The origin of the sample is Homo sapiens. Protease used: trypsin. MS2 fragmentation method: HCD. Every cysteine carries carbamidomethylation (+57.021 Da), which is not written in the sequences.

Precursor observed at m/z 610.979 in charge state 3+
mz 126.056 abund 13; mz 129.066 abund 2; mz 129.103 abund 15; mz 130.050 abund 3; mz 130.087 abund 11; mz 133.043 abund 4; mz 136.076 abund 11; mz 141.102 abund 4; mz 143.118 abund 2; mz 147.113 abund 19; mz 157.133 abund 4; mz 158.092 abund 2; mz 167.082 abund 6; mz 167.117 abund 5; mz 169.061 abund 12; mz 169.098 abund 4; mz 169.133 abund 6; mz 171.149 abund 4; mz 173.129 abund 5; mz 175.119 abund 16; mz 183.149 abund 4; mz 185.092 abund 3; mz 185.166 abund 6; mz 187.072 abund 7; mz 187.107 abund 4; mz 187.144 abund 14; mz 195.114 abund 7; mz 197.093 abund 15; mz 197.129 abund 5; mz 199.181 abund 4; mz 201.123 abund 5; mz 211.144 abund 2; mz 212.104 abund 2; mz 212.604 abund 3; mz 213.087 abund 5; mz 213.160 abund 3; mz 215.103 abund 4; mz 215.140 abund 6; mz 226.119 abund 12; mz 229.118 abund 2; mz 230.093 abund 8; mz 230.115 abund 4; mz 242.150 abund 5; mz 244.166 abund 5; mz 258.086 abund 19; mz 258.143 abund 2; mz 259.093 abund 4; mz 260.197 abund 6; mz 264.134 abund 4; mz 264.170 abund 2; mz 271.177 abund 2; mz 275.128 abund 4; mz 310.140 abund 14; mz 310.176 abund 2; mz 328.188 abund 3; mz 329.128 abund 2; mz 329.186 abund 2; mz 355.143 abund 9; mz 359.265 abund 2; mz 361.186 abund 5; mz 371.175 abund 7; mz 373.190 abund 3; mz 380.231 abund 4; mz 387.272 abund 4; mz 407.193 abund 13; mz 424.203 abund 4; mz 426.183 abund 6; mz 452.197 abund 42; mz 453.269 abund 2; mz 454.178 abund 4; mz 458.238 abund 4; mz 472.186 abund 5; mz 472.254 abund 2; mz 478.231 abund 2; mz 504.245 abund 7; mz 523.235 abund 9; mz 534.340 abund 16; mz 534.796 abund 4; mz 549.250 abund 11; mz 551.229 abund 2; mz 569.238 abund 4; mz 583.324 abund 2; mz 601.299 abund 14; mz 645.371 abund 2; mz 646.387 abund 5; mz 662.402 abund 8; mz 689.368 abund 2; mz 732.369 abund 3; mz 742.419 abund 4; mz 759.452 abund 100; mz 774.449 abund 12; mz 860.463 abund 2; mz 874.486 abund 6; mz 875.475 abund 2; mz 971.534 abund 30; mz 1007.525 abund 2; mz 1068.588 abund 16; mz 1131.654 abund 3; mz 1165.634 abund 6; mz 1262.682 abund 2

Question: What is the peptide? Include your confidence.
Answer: [Acetyl]-TAPCPPPPPDPQFVLR
Match probability: 99%

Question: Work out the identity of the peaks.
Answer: 175.119 = y1, 387.272 = y3, 534.340 = y4, 662.402 = y5, 759.452 = y6, 380.231 = y6²⁺, 874.486 = y7, 971.534 = y8, 1068.588 = y9, 534.796 = y9²⁺, 1165.634 = y10, 583.324 = y10²⁺, 1262.682 = y11, 215.103 = b2, 472.186 = b4, 569.238 = b5, 158.092 = y1-NH3, 271.177 = y2-NH3, 645.371 = y5-NH3, 742.419 = y6-NH3, 197.093 = b2-H2O, 454.178 = b4-H2O, 551.229 = b5-H2O, 187.107 = a2, 310.140 = int(PPD), 329.128 = int(APC), 355.143 = int(PCP), 373.190 = int(PQF), 407.193 = int(PPPD), 426.183 = int(APCP), 452.197 = int(PCPP), 472.254 = int(PQFV), 504.245 = int(PPPPD), 549.250 = int(PCPPP), 601.299 = int(PPPPPD), 133.043 = C(cam) immonium

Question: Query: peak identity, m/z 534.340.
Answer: The ion at m/z 534.340 is y4, corresponding to the last 4 residues (FVLR), charge 1+.

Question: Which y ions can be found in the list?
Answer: y1, y3, y4, y5, y6, y7, y8, y9, y10 and y11.

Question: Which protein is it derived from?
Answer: Guanine nucleotide-binding protein subunit beta-like protein 1 (GNB1L, Q9BYB4), residues 2 to 17.

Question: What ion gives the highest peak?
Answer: Identity of m/z 759.452: y6 - the last 6 residues (PQFVLR), charge 1+.